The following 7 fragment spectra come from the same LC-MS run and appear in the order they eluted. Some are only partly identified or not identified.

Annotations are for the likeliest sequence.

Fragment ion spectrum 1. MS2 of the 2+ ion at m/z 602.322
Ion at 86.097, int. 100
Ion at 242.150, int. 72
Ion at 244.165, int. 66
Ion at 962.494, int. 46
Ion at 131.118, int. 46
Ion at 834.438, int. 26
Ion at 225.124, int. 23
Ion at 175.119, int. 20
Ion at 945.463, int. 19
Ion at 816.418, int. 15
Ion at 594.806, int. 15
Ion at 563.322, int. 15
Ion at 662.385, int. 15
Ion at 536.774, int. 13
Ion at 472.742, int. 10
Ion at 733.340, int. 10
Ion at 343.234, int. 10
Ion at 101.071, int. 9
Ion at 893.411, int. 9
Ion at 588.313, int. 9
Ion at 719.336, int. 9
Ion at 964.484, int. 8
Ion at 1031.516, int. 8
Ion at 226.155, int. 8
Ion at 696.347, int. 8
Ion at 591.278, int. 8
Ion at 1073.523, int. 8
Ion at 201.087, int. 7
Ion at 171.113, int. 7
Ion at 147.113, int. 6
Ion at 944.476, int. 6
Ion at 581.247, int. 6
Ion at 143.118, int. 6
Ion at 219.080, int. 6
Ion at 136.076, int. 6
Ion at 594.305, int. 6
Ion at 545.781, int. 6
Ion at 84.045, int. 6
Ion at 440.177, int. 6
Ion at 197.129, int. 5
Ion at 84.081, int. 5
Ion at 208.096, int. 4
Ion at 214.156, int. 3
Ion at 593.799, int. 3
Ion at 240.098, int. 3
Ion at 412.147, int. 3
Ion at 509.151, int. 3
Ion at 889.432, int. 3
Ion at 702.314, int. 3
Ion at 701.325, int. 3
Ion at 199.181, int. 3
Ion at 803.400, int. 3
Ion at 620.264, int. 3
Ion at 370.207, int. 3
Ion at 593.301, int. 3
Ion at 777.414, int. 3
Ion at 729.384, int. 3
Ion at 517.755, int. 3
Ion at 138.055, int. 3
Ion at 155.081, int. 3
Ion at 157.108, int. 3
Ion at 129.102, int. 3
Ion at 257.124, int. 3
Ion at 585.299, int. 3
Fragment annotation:
m/z 147.113: y1
m/z 244.165: y2
m/z 343.234: y3
m/z 563.322: y5
m/z 662.385: y6
m/z 777.414: y7
m/z 834.438: y8
m/z 962.494: y9
m/z 545.781: y10(2+)
m/z 242.150: b2
m/z 370.207: b3
m/z 129.102: y1-H2O
m/z 226.155: y2-H2O
m/z 816.418: y8-H2O
m/z 944.476: y9-H2O
m/z 945.463: y9-NH3
m/z 472.742: y9-H2O(2+)
m/z 1073.523: y10-NH3
m/z 536.774: y10-H2O(2+)
m/z 225.124: b2-NH3
m/z 214.156: a2
m/z 197.129: internal-VP
m/z 257.124: internal-QQ
m/z 84.045: Imm-Q-NH3
m/z 84.081: Imm-K-NH3
m/z 86.097: Imm-L/I
m/z 101.071: Imm-Q
m/z 136.076: Imm-Y
Peptide call: LQQGDVGYVPK
Reliability: 0.99
Molecular formula: C54H86N14O17 | Matched intensity: 68%

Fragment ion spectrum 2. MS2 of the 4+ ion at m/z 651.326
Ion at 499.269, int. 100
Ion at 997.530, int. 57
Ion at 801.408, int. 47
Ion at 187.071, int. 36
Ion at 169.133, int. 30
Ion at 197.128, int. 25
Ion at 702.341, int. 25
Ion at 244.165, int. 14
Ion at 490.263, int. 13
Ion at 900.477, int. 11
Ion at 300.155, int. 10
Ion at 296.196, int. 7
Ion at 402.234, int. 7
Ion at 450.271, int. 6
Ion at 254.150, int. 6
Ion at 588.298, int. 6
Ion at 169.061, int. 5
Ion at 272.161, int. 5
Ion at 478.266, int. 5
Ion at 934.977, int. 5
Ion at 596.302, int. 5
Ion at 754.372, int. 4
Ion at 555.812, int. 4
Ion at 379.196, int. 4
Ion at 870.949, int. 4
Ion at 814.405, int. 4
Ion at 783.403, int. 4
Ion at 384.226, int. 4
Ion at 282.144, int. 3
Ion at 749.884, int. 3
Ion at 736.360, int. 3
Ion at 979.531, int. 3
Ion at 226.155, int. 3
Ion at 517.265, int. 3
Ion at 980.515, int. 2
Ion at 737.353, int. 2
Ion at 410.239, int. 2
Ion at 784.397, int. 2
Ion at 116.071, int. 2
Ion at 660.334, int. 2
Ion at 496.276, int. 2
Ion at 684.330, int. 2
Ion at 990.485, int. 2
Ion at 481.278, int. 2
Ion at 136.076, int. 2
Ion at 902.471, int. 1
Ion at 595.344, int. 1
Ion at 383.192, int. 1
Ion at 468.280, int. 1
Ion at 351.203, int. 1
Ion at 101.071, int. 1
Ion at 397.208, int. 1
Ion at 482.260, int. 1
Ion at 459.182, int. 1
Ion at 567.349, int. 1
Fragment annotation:
m/z 749.884: y13(2+)
m/z 814.405: y14(2+)
m/z 870.949: y15(2+)
m/z 934.977: y17(2+)
m/z 990.485: y18-NH3(2+)
m/z 101.071: a1
m/z 136.076: Imm-Y
Peptide call: QAYTAAQGALEEANRGEDKPNQLK
Reliability: 0.60

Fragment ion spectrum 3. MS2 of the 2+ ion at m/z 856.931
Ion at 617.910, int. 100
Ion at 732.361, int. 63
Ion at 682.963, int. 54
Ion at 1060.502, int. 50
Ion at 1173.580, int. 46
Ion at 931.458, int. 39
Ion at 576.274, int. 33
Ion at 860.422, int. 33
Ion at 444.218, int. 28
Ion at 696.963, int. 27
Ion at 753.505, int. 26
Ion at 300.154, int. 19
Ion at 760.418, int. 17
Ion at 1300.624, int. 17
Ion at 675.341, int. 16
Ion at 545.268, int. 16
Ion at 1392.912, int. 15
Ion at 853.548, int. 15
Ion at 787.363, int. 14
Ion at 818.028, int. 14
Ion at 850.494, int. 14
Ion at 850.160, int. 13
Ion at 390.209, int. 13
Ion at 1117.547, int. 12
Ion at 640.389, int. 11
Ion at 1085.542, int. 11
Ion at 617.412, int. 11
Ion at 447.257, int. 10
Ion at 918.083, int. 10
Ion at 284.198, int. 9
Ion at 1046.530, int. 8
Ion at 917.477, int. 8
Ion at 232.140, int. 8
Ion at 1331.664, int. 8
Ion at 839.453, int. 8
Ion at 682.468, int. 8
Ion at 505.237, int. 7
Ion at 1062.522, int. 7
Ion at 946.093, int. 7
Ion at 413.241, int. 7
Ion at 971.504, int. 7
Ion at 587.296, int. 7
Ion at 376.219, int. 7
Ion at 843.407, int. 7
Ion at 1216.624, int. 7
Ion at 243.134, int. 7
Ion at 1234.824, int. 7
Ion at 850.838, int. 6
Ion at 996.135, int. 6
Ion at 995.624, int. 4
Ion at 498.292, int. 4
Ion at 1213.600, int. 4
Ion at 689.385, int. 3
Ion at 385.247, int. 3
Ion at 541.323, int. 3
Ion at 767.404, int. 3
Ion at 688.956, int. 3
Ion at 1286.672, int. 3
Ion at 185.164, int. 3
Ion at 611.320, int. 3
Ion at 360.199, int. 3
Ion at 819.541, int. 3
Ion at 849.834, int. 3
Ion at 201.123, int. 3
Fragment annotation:
m/z 232.140: y2
m/z 444.218: y4
m/z 545.268: y5
m/z 787.363: y7
m/z 971.504: y9
m/z 1085.542: y10
m/z 1213.600: y11
m/z 1300.624: y12
m/z 300.154: b3
m/z 413.241: b4
m/z 385.247: a4
Peptide call: AIDISQNLANQTPDGR
Reliability: 0.90
Molecular formula: C70H117N23O27 | Matched intensity: 14%

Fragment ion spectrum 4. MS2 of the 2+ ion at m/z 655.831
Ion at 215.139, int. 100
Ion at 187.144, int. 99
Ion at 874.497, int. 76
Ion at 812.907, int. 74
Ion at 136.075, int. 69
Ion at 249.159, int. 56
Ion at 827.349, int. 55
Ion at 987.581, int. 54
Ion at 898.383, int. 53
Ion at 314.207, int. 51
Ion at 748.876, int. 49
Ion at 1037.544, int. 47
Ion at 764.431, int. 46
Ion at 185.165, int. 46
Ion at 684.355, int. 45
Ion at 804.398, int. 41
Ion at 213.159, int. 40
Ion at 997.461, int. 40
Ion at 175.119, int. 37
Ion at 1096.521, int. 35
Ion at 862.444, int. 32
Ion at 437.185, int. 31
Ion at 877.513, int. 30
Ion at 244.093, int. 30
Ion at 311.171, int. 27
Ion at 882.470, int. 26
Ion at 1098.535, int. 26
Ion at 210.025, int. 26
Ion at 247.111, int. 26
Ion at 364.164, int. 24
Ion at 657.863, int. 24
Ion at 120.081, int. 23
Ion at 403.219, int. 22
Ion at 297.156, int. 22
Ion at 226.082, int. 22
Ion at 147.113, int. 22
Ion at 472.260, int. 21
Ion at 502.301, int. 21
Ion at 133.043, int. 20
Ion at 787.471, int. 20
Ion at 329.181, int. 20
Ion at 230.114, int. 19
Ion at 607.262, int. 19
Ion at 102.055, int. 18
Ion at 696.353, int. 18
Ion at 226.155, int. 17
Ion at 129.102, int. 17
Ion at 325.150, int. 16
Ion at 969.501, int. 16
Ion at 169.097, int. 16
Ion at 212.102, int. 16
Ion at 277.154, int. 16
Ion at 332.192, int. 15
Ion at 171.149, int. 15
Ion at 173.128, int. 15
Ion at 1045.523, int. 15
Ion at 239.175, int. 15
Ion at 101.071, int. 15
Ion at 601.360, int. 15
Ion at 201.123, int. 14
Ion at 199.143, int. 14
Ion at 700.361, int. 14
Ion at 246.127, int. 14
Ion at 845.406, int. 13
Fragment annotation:
m/z 147.113: y1
m/z 364.164: y3
m/z 607.262: y5
m/z 827.349: y7
m/z 898.383: y8
m/z 997.461: y9
m/z 1096.521: y10
m/z 215.139: b2
m/z 314.207: b3
m/z 129.102: y1-H2O
m/z 187.144: a2
m/z 133.043: Imm-C(cam)
m/z 136.075: Imm-Y
Peptide call: TIVVAGYGWC(cam)GK
Reliability: 0.99
Molecular formula: C60H91N15O16S | Matched intensity: 30%

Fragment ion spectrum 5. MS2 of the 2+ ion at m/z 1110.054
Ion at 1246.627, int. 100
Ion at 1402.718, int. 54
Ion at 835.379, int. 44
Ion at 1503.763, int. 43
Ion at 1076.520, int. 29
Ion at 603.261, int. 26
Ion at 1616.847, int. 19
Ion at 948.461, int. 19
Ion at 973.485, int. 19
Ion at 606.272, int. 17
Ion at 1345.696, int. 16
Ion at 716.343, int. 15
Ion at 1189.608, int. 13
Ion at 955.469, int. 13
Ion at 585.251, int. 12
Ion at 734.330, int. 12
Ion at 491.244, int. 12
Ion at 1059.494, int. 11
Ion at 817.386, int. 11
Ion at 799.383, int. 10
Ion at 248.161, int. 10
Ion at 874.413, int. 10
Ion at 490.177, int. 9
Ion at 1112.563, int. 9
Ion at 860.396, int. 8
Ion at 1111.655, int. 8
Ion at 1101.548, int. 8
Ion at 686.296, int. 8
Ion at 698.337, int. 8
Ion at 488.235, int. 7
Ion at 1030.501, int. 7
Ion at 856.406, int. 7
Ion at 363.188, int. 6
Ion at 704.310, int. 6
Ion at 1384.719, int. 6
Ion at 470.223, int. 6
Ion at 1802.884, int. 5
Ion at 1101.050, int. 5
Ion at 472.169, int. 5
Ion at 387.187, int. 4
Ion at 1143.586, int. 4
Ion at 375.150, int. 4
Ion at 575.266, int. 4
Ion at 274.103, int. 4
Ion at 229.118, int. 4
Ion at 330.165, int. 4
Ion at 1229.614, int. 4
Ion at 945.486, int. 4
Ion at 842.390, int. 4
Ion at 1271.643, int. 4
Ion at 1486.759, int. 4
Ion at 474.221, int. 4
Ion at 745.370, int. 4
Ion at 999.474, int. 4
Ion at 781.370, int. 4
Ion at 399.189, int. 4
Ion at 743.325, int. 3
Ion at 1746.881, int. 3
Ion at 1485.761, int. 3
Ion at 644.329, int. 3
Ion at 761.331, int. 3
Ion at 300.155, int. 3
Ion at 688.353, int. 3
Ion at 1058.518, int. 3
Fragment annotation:
m/z 248.161: y2
m/z 363.188: y3
m/z 491.244: y4
m/z 606.272: y5
m/z 734.330: y6
m/z 835.379: y7
m/z 948.461: y8
m/z 1076.520: y9
m/z 1189.608: y10
m/z 1246.627: y11
m/z 1345.696: y12
m/z 1402.718: y13
m/z 1503.763: y14
m/z 1616.847: y15
m/z 945.486: y18(2+)
m/z 229.118: b2
m/z 330.165: b3
m/z 474.221: b5
m/z 603.261: b6
m/z 716.343: b7
m/z 817.386: b8
m/z 874.413: b9
m/z 973.485: b10
m/z 1030.501: b11
m/z 1143.586: b12
m/z 1271.643: b13
m/z 1384.719: b14
m/z 1485.761: b15
m/z 1058.518: y9-H2O
m/z 1059.494: y9-NH3
m/z 1229.614: y11-NH3
m/z 399.189: b4-H2O
m/z 585.251: b6-H2O
m/z 698.337: b7-H2O
m/z 799.383: b8-H2O
m/z 856.406: b9-H2O
m/z 955.469: b10-H2O
m/z 575.266: a6
m/z 688.353: a7
m/z 1101.050: p-H2O(2+)
m/z 1101.548: p-NH3(2+)
m/z 274.103: internal-SGE
m/z 300.155: internal-GEL
m/z 375.150: internal-TSGE
m/z 387.187: internal-SGEL
m/z 1486.759: b15+i
Peptide call: IDTSGELTGVGIQITQDQDTK
Reliability: 0.99
Molecular formula: C92H155N25O38 | Matched intensity: 86%

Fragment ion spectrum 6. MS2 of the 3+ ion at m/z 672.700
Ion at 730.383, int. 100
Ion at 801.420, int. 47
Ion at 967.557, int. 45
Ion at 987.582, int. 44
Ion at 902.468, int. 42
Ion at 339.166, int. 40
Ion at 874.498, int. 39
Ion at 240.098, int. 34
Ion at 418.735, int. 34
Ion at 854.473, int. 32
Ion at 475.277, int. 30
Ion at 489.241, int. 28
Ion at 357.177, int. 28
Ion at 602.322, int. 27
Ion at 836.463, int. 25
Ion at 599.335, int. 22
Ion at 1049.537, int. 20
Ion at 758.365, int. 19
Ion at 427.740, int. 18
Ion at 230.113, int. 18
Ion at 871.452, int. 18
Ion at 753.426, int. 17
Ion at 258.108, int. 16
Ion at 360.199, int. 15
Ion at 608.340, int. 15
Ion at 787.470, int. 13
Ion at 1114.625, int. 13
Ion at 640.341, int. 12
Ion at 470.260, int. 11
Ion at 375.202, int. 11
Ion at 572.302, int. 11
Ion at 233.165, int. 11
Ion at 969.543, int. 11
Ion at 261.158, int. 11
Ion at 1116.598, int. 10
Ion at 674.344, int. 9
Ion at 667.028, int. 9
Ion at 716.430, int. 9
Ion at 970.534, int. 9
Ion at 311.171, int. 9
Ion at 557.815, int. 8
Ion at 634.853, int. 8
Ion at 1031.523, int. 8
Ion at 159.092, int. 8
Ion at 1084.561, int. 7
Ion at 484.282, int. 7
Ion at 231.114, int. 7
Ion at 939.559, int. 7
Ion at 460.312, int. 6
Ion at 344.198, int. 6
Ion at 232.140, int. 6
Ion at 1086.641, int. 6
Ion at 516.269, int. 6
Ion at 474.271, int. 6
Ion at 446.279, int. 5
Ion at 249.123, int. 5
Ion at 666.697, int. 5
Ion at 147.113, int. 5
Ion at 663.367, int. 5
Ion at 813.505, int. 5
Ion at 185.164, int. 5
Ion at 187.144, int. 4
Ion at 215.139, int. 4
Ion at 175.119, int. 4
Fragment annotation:
m/z 175.119: y1
m/z 232.140: y2
m/z 360.199: y3
m/z 489.241: y4
m/z 602.322: y5
m/z 730.383: y7
m/z 801.420: y8
m/z 902.468: y9
m/z 1049.537: y10
m/z 640.341: b6
m/z 753.426: b7
m/z 854.473: b8
m/z 427.740: b8(2+)
m/z 967.557: b9
m/z 484.282: b9(2+)
m/z 1114.625: b10
m/z 557.815: b10(2+)
m/z 608.340: b11(2+)
m/z 1031.523: y10-H2O
m/z 516.269: y10-H2O(2+)
m/z 836.463: b8-H2O
m/z 418.735: b8-H2O(2+)
m/z 475.277: b9-H2O(2+)
m/z 599.335: b11-H2O(2+)
m/z 634.853: b12-H2O(2+)
m/z 663.367: b13-H2O(2+)
m/z 939.559: a9
m/z 666.697: p-H2O(3+)
m/z 667.028: p-NH3(3+)
m/z 187.144: internal-TI-CO
m/z 215.139: internal-TI
m/z 230.113: internal-TAG
m/z 231.114: internal-FT-H2O
m/z 240.098: internal-EQ-H2O
m/z 249.123: internal-FT
m/z 258.108: internal-EQ
Peptide call: RPTPSTITLFTAGALEQGR
Reliability: 0.99
Molecular formula: C88H146N26O28 | Matched intensity: 65%
Probable co-eluting peptide: IFNVLGEPVDNK, 2+, precursor 672.86. Ions: y1 147.113, b2 261.158, b3 375.202, b4 474.271, y5 572.302, y7 758.365, y8 871.452, b9 969.543, b10 1084.561

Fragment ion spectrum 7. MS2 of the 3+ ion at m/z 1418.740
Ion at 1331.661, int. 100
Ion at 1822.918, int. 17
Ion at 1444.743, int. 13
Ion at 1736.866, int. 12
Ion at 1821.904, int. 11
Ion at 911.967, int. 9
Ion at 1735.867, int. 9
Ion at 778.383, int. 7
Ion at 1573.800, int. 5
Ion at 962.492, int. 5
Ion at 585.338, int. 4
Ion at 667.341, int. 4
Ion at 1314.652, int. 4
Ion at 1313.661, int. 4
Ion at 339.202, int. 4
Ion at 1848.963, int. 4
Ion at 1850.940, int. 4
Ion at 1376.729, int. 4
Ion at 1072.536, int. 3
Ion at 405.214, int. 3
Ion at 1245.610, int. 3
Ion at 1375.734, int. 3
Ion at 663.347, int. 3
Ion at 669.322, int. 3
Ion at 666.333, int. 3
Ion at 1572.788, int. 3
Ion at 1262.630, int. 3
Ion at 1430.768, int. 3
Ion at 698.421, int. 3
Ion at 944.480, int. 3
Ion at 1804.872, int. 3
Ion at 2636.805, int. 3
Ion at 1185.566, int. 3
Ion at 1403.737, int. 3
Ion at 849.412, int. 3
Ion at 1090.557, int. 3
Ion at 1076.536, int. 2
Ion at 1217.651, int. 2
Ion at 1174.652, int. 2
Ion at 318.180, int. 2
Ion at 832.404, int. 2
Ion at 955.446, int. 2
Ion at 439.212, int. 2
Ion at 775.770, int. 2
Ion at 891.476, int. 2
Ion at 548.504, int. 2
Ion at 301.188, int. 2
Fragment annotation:
m/z 663.347: y6
m/z 778.383: y7
m/z 891.476: y8
m/z 1076.536: y10
m/z 1331.661: y13
m/z 666.333: y13(2+)
m/z 1444.743: y14
m/z 1572.788: y15
m/z 1735.867: y16
m/z 1848.963: y17
m/z 849.412: b8
m/z 962.492: b9
m/z 1090.557: b10
m/z 1262.630: b12
m/z 1375.734: b13
m/z 1821.904: b17
m/z 1313.661: y13-H2O
m/z 1314.652: y13-NH3
m/z 1573.800: y30-H2O(2+)
m/z 669.322: b7-NH3
m/z 944.480: b9-H2O
m/z 1072.536: b10-H2O
m/z 1245.610: b12-NH3
m/z 1804.872: b17-NH3
m/z 318.180: internal-VAF
m/z 339.202: internal-QLP
m/z 405.214: internal-YIQ
m/z 585.338: internal-PAVAFV
m/z 1376.729: b13+i
m/z 1736.866: y16+i
m/z 1822.918: b17+i
Peptide call: ATIGTQNYIQTALFNNAPAVAFVIYQLPGTNALDTANMVK
Reliability: 0.90
Molecular formula: C192H301N49O58S | Matched intensity: 84%

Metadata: The sample derives from Synechocystis sp. PCC 6803 substr. GT-S. Sample conditions: treatment: BS3 chemical cross-linking. The sample was digested using trypsin. Measured on Q Exactive HF.